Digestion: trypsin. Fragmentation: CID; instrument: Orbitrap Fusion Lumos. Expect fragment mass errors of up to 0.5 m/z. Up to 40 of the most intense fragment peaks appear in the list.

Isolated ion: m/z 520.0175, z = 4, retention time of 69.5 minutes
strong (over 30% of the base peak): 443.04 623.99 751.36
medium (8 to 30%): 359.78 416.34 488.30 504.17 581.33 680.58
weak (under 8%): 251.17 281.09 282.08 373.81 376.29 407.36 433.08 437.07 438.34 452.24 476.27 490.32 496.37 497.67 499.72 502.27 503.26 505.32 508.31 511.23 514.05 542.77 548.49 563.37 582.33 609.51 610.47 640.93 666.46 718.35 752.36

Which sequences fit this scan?
[TMT6plex]-FVC[Carbamidomethyl]DIRPEIHENYR
Certainty: 99%

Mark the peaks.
{"359.78": "y5(2+)", "416.34": "y6(2+)", "443.04": "y10(3+)", "452.24": "y3", "581.33": "y4", "582.33": "y4 13C", "623.99": "b8(2+)", "680.58": "b9(2+)", "751.36": "b4", "752.36": "b4 13C"}